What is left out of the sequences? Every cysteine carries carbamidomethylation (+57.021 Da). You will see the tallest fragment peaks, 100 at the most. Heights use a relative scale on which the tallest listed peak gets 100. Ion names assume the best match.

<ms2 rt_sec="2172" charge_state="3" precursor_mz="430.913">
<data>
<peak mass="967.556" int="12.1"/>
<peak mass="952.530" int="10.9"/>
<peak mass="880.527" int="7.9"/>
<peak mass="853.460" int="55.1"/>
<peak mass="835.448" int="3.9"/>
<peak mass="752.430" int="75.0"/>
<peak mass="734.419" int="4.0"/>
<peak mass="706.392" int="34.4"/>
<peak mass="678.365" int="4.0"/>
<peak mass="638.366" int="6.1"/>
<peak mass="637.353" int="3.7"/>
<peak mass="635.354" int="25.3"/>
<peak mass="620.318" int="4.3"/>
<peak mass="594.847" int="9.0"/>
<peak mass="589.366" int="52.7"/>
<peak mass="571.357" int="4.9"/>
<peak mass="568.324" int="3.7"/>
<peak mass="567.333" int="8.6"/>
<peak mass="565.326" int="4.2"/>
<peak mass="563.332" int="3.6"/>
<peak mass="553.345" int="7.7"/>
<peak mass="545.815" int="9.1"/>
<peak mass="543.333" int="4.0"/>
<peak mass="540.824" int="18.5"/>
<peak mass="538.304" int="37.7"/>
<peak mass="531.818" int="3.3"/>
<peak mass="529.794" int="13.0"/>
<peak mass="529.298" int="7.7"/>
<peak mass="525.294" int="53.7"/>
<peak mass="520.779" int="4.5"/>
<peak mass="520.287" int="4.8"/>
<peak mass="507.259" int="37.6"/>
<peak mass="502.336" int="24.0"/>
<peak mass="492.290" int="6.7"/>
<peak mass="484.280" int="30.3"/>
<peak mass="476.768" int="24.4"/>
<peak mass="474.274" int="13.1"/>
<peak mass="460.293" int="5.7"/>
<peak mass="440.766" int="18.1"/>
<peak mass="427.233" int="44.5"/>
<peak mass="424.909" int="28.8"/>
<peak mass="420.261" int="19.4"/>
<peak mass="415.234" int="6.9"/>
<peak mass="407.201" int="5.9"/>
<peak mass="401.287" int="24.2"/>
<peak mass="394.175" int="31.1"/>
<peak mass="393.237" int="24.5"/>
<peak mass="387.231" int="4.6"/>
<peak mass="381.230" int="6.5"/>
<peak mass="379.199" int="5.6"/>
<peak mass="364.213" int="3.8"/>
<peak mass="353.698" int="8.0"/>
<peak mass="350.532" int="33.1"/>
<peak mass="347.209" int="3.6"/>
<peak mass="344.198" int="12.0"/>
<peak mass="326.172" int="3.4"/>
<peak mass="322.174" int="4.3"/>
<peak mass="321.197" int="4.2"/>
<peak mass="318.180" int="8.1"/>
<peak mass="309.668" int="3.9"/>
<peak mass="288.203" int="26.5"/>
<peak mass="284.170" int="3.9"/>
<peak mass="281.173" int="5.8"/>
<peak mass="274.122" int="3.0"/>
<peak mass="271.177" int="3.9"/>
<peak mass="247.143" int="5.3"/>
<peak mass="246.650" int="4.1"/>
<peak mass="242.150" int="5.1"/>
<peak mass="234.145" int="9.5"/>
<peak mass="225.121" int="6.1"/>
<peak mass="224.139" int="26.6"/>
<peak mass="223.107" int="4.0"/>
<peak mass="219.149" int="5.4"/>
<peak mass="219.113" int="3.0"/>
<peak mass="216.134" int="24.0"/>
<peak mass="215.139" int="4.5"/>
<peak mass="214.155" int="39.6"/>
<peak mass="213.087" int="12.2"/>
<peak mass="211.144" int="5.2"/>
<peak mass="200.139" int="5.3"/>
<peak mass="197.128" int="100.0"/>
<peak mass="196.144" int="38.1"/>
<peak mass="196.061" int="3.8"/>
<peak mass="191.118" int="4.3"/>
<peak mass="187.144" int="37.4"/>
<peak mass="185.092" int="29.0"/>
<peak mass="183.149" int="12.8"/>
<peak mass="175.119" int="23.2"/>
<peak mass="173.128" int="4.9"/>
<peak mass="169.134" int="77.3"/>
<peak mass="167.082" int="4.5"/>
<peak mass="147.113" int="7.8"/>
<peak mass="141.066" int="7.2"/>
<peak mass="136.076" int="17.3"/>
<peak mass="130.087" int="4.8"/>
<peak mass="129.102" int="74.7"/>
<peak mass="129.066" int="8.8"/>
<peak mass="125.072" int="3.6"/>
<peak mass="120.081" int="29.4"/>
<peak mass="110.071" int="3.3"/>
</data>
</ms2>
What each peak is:
m/z 120.081: F immonium
m/z 129.102: y1-H2O
m/z 130.087: y1-NH3
m/z 147.113: y1
m/z 214.155: a2
m/z 216.134: y2-H2O
m/z 224.139: b2-H2O
m/z 225.121: b2-NH3
m/z 234.145: y2
m/z 242.150: b2
m/z 309.668: y5-NH3++
m/z 318.180: y5++
m/z 322.174: b3-NH3
m/z 344.198: PVF internal
m/z 347.209: FAK internal
m/z 350.532: y9+++
m/z 353.698: y6++
m/z 394.175: y3
m/z 415.234: PVFA internal
m/z 420.261: b4-H2O
m/z 424.909: parent-H2O+++
m/z 427.233: y7++
m/z 440.766: b8-NH3++
m/z 460.293: FAKI internal
m/z 476.768: y8++
m/z 507.259: y4
m/z 520.287: b9-H2O++
m/z 520.779: b9-NH3++
m/z 525.294: y9++
m/z 529.298: b9++
m/z 567.333: b5-H2O
m/z 635.354: y5
m/z 638.366: b6-H2O
m/z 706.392: y6
m/z 835.448: y7-H2O
m/z 853.460: y7
m/z 880.527: b8-NH3
m/z 952.530: y8
Match: QLPVFAKICSK
Reliability: 99%
Other candidates: none found
Formula: C59H99N15O15S
Monoisotopic mass: 1289.7166 Da
Observed mass: 1289.717 Da
Order not fixed by the main ion series: Q1-L2

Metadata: Tandem mass spectra were obtained by HCD. Source: synthetic peptides.